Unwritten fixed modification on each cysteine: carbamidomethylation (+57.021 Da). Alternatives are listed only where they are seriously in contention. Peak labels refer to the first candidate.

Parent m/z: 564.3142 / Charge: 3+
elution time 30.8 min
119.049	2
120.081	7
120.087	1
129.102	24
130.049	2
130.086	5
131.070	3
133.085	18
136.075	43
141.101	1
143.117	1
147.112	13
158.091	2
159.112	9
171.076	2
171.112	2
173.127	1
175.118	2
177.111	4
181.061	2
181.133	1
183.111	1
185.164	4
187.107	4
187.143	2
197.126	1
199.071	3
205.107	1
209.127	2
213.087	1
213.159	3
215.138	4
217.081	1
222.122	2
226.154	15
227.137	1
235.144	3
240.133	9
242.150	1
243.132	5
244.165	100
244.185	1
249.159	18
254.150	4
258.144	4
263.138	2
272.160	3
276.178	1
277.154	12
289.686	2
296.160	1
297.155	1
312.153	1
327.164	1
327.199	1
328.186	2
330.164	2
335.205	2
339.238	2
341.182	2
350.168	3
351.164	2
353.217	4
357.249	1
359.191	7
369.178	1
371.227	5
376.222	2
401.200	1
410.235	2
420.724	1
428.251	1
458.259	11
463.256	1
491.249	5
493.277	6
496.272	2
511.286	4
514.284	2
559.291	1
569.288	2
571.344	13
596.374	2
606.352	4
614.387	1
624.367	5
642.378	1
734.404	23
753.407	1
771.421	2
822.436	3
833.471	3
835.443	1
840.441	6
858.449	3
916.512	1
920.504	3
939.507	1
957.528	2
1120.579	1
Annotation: 147.112 -> y1; 244.165 -> y2; 359.191 -> y3; 458.259 -> y4; 571.344 -> y5; 734.404 -> y6; 833.471 -> y7; 920.504 -> y8; 258.144 -> b2; 371.227 -> b3; 428.251 -> b4; 642.378 -> b6; 771.421 -> b7; 858.449 -> b8; 957.528 -> b9; 1120.579 -> b10; 129.102 -> y1-H2O; 130.086 -> y1-NH3; 226.154 -> y2-H2O; 227.137 -> y2-NH3; 341.182 -> y3-H2O; 240.133 -> b2-H2O; 353.217 -> b3-H2O; 177.111 -> b3-H2O++; 410.235 -> b4-H2O; 511.286 -> b5-H2O; 624.367 -> b6-H2O; 753.407 -> b7-H2O; 840.441 -> b8-H2O; 420.724 -> b8-H2O++; 939.507 -> b9-H2O; 614.387 -> a6; 143.117 -> internal LG-CO; 159.112 -> internal SV-CO; 171.112 -> internal LG; 185.164 -> internal IV-CO; 187.107 -> internal SV; 187.143 -> internal TL-CO; 197.126 -> internal TL-H2O; 199.071 -> internal ES-H2O; 213.087 -> internal DP; 213.159 -> internal IV; 215.138 -> internal TL; 217.081 -> internal ES; 235.144 -> internal VY-CO; 243.132 -> internal LE; 249.159 -> internal YI-CO; 254.150 -> internal LGT-H2O; 263.138 -> internal VY; 272.160 -> internal LGT; 277.154 -> internal YI; 312.153 -> internal VDP; 328.186 -> internal IVD; 330.164 -> internal LES; 350.168 -> internal SVY; 376.222 -> internal VYI; 401.200 -> internal GTLE; 463.256 -> internal SVYI; 491.249 -> internal YIVD; 136.075 -> immonium Y
Suggested sequence: EKLGTLESVYIVDPK - high
Formula: C77H127N17O25 | Precursor error: +1.1 ppm | Intensity explained: 82% | Bonds covered: 12 of 14 | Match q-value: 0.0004 | Protein match: Cholesterol side-chain cleavage enzyme, mitochondrial (Cyp11a1, Q9QZ82) | Species: Mus musculus | Observed mass: 1689.921 Da

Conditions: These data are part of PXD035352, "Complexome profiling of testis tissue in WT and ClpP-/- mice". Sample organism: Mus musculus. Sample details: run type: fraction series; material: testis mitochondria; genotype: ClpP knockout; extract: digitonin-solubilised mitochondrial complexes, blue native gel slice. The digesting enzyme was trypsin. Which instrument and fragmentation? Q Exactive and HCD.